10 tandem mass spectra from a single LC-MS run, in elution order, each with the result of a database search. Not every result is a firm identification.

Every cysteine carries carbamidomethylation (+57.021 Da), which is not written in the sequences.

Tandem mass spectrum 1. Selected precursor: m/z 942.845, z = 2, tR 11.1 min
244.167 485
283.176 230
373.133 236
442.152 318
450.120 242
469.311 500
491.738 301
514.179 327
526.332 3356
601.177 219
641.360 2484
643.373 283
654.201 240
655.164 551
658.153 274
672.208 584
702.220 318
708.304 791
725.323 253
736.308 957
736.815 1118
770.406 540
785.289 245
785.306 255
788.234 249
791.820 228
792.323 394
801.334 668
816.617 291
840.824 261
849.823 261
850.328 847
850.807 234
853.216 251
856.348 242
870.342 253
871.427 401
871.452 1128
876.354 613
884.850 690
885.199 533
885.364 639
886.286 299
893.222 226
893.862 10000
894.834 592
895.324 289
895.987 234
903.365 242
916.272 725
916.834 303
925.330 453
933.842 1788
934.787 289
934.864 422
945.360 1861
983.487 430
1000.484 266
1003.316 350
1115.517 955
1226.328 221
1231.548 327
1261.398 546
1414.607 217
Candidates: none found
Precursor neutral mass: 1883.675 Da

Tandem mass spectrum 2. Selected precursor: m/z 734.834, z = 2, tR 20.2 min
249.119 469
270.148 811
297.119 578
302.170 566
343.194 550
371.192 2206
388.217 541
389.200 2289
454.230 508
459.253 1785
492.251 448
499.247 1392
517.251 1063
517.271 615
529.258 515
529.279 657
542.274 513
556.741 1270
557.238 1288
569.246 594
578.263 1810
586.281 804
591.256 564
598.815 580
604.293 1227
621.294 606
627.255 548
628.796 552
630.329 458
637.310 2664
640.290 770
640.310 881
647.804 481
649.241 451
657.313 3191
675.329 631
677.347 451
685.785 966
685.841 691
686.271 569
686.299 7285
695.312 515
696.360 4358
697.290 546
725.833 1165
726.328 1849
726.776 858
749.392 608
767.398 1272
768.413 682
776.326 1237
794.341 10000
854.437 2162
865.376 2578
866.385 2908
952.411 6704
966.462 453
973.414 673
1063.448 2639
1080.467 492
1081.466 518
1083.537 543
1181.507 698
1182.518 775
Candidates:
  SSLTQSAPAS[Phospho]PTNK	confident, 98%
Precursor neutral mass: 1467.653 Da | Order not shown by the fragments: A9-S10, P11-K14
Assignments:
459.253,y(4)+
697.290,y(6)+
794.341,y(7)+
865.376,y(8)+
952.411,y(9)+
1080.467,y(10)+
1181.507,y(11)+
591.256,y(11)++
647.804,y(12)++
389.200,b(4)+
604.293,b(6)+
675.329,b(7)+
696.360,y(7)-H3PO4+
776.326,y(7)-H2O+
767.398,y(8)-H3PO4+
854.437,y(9)-H3PO4+
1063.448,y(10)-NH3+
1083.537,y(11)-H3PO4+
542.274,y(11)-H3PO4++
598.815,y(12)-H3PO4++
270.148,b(3)-H2O+
371.192,b(4)-H2O+
499.247,b(5)-H2O+
586.281,b(6)-H2O+
657.313,b(7)-H2O+
685.841,precursor-H3PO4++
725.833,precursor-H2O++
726.328,precursor-NH3++
302.170,int. SLT
343.194,int. LTQ
1081.466,y(10)+ M+1
1182.518,y(11)+ M+1

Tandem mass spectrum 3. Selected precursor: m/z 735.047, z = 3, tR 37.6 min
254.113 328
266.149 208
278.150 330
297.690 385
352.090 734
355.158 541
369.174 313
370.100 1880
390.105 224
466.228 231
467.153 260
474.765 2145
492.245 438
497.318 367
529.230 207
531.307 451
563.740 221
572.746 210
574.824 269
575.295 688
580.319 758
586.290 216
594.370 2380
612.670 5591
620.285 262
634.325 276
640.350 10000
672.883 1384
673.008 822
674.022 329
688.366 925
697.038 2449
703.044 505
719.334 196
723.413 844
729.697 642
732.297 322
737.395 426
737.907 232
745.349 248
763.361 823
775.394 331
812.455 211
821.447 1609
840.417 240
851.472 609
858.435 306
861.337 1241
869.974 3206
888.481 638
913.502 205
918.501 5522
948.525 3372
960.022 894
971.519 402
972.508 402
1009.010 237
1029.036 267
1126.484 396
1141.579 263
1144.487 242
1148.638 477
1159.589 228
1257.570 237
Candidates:
  TSPKPAVVET[Phospho]VTTAKPQQIQ	unlikely, 20%
  TSPKPAVVETVT[Phospho]TAKPQQIQ	unlikely, 15%
These differ only in where the modification sits.
Precursor neutral mass: 2202.119 Da
Assignments, taking the likeliest candidate:
812.455,y(7)+
913.502,y(8)+
972.508,b(18)++
1029.036,b(19)++
586.290,b(11)-H2O++

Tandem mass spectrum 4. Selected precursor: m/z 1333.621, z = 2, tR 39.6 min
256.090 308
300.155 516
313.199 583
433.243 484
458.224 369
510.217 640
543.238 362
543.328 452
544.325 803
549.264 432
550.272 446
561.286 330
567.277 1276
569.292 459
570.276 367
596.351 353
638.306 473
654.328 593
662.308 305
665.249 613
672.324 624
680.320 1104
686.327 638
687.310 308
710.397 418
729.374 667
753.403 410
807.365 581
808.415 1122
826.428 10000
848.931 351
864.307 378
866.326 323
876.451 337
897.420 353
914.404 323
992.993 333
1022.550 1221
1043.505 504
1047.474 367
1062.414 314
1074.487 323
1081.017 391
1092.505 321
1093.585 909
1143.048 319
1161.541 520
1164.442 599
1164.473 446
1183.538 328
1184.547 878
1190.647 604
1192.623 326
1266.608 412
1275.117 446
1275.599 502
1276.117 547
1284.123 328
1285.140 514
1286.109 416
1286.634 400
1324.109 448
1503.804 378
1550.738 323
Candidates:
  TPTPSTPGDTQPNT[Phospho]PAPVPPAEDGIK picked at isotope +1	unlikely, 35%
  TPTPST[Phospho]PGDTQPNTPAPVPPAEDGIK picked at isotope +1	unlikely, 30%
  TPTPS[Phospho]TPGDTQPNTPAPVPPAEDGIK picked at isotope +1	unlikely, 15%
These differ only in where the modification sits.
Precursor neutral mass: 2665.227 Da (M+1 peak)
Assignments, taking the likeliest candidate:
561.286,y(5)+
729.374,y(7)+
826.428,y(8)+
1022.550,y(10)+
1093.585,y(11)+
1190.647,y(12)+
686.327,y(13)++
1183.538,y(23)++
300.155,b(3)+
808.415,y(8)-H2O+
897.420,y(17)-H2O++
567.277,b(6)-H2O+
1284.123,precursor-H3PO4++
1324.109,precursor-H2O++
510.217,int. PPAED

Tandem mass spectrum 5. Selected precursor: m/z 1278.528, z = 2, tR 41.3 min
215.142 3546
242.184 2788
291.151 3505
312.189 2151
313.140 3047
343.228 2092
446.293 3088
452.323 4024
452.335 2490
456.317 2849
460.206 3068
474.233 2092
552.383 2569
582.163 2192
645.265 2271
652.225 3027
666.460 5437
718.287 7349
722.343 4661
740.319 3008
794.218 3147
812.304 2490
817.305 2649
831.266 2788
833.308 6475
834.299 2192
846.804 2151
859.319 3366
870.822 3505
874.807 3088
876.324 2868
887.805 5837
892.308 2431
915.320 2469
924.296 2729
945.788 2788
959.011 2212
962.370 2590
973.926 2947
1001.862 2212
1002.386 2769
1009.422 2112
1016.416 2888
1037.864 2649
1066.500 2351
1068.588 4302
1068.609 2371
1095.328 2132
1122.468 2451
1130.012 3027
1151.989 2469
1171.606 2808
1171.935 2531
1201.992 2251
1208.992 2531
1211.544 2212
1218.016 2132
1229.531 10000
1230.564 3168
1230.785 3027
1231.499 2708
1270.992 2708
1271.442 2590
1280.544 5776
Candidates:
  SKDEEEDEES[Phospho]DDADDTPILKPV	likely, 80%
  SKDEEEDEESDDADDT[Phospho]PILKPV	unlikely, 5%
These differ only in where the modification sits.
Precursor neutral mass: 2555.041 Da
Assignments, taking the likeliest candidate:
215.142,y(2)+
343.228,y(3)+
456.317,y(4)+
666.460,y(6)+
1068.588,y(10)+
460.206,b(4)+
718.287,b(6)+
833.308,b(7)+
962.370,b(8)+
945.788,b(16)++
552.383,y(5)-NH3+
1001.862,b(18)-H3PO4++
1122.468,b(20)-H3PO4++
1229.531,precursor-H3PO4++
312.189,int. TPI
452.323,int. PILK

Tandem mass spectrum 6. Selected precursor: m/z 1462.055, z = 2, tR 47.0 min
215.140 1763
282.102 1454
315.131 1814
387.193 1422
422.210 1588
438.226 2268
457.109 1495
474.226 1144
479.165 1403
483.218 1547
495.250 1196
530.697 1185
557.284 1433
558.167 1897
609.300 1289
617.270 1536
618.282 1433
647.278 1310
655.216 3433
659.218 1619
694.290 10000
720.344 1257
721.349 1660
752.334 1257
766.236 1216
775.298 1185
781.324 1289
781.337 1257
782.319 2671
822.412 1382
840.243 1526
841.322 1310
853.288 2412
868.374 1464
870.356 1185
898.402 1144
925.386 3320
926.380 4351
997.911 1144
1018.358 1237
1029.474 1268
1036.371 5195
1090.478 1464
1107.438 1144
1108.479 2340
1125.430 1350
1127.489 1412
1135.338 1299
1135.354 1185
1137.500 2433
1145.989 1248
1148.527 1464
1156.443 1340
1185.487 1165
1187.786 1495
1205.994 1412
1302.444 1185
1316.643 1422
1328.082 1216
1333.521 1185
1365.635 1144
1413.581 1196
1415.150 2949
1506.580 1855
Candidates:
  S[Phospho]SASVSGSPSDGGFISSDEYGSSPCDFR picked at isotope +1	possible, 40%
  SSAS[Phospho]VSGSPSDGGFISSDEYGSSPCDFR picked at isotope +1	unlikely, 15%
  SSASVSGS[Phospho]PSDGGFISSDEYGSSPCDFR picked at isotope +1	unlikely, 10%
  SSASVS[Phospho]GSPSDGGFISSDEYGSSPCDFR picked at isotope +1	unlikely, 5%
These differ only in where the modification sits.
Precursor neutral mass: 2922.095 Da (M+1 peak)
Assignments, taking the likeliest candidate:
694.290,y(5)+
781.324,y(6)+
868.374,y(7)+
925.386,y(8)+
1506.580,y(13)+
1205.994,y(23)++
1125.430,y(21)-NH3++
315.131,b(4)-H3PO4+

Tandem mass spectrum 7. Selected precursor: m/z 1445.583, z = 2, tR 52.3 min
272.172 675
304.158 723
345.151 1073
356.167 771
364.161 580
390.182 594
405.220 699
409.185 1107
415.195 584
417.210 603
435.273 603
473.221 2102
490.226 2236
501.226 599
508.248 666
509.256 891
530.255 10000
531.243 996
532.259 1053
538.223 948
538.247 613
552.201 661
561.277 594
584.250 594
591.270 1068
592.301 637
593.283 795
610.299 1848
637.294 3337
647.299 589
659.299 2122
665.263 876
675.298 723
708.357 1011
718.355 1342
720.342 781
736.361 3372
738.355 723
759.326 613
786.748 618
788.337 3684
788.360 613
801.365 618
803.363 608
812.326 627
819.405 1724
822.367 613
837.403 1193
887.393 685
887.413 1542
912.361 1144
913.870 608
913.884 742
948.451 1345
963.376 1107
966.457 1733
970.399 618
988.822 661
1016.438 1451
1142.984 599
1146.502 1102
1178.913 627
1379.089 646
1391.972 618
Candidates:
  EVFGGFVTEPQEES[Phospho]EEEVEEPEER	probable, 90%
Precursor neutral mass: 2889.151 Da | Order not shown by the fragments: E1-G5, P10-E16, P21-E22, E23-R24
Assignments:
304.158,y(2)+
530.255,y(4)+
659.299,y(5)+
788.337,y(6)+
887.413,y(7)+
1016.438,y(8)+
490.226,b(5)+
637.294,b(6)+
736.361,b(7)+
837.403,b(8)+
966.457,b(9)+
913.884,y(15)-H3PO4++
415.195,b(4)-H2O+
718.355,b(7)-H2O+
819.405,b(8)-H2O+
948.451,b(9)-H2O+
409.185,int. FGGF

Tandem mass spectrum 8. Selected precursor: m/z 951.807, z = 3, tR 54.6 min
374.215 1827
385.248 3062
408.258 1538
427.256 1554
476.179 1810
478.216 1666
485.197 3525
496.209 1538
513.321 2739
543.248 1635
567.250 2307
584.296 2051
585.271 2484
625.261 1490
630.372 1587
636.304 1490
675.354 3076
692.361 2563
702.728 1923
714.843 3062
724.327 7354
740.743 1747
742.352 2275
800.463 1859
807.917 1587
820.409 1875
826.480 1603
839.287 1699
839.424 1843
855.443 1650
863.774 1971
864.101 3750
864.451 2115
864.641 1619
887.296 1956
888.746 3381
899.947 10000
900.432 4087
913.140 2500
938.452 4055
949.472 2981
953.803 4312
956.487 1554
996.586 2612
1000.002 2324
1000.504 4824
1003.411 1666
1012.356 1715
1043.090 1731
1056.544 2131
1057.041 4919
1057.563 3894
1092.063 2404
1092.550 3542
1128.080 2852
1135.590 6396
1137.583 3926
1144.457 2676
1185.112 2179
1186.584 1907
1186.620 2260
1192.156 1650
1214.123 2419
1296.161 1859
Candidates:
  TYYGVSALTVPSSVHQS[Phospho]PVSSLQPIR	probable, 95%
Precursor neutral mass: 2852.399 Da | Order not shown by the fragments: T1-Y2, Y3-G4, P11-S12, S13-V14, H15-S17, P18-V19, S20-L22, P24-R26
Assignments:
385.248,y(3)+
513.321,y(4)+
800.463,y(7)+
996.586,y(9)+
714.843,y(12)++
807.917,y(14)++
899.947,y(16)++
949.472,y(17)++
1000.002,y(18)++
1056.544,y(19)++
1092.063,y(20)++
1135.590,y(21)++
1185.112,y(22)++
863.774,y(24)+++
485.197,b(4)+
742.352,b(7)+
956.487,b(9)+
1043.090,y(20)-H3PO4++
724.327,b(7)-H2O+
938.452,b(9)-H2O+
864.101,y(24)+++ M+1
1000.504,y(18)++ M+1
1057.041,y(19)++ M+1

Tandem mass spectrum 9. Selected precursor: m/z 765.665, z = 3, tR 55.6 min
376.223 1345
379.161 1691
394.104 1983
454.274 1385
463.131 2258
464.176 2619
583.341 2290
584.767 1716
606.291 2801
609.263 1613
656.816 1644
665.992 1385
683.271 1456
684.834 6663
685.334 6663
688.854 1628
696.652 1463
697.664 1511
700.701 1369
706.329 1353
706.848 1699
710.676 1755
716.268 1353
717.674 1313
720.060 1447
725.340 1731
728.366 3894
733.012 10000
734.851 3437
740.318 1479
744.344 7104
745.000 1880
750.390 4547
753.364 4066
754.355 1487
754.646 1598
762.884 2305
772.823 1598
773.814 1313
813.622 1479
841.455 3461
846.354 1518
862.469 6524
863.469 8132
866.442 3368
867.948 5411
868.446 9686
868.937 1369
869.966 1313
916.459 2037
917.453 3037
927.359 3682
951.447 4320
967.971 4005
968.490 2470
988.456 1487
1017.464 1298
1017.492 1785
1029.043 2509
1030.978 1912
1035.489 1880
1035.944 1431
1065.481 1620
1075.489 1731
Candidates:
  M[Oxidation]DMS[Phospho]PLRPQNYLFGCELK	possible, 60%
  MDM[Oxidation]S[Phospho]PLRPQNYLFGCELK	possible, 40%
These differ only in where the modification sits.
Precursor neutral mass: 2293.973 Da
Assignments, taking the likeliest candidate:
606.291,y(5)+
753.364,y(6)+
866.442,y(7)+
684.834,y(11)++
762.884,y(12)++
867.948,y(14)++
951.447,y(15)++
394.104,b(3)+
927.359,b(7)+
464.176,b(7)++
967.971,y(16)-H3PO4++
1065.481,y(17)-H2O++
463.131,b(4)-H3PO4+
584.767,b(10)-H3PO4++
733.012,precursor-H3PO4+++
685.334,y(11)++ M+1
868.446,y(14)++ M+1

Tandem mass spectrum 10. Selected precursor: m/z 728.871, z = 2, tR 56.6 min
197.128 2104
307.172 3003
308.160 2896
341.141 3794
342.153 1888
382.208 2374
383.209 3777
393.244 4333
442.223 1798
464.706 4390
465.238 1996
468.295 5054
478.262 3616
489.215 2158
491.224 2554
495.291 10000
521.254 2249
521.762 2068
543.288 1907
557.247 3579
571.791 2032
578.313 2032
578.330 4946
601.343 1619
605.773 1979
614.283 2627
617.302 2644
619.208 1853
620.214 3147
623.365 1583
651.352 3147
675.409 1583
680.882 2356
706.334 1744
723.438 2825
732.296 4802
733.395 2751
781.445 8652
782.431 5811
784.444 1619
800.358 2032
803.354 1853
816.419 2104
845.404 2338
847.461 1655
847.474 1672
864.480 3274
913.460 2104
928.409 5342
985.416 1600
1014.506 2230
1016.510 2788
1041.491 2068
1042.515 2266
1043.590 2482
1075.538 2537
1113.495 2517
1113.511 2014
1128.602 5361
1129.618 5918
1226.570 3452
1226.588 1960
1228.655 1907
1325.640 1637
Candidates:
  GQPVLT[Phospho]PPDQLVI	confident, 99%
Precursor neutral mass: 1455.727 Da | Order not shown by the fragments: G1-V4, P7-Q10
Assignments:
781.445,y(7)+
1075.538,y(9)+
382.208,b(4)+
495.291,b(5)+
1113.495,b(10)+
1226.588,b(11)+
1325.640,b(12)+
864.480,y(8)-H3PO4+
478.262,b(5)-NH3+
578.330,b(6)-H3PO4+
1128.602,b(11)-H3PO4+
491.224,int. PVLT[Phospho]

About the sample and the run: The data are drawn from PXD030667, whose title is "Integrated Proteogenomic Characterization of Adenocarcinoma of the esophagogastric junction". Source species: Homo sapiens. Digestion: trypsin. Measured on autoflex.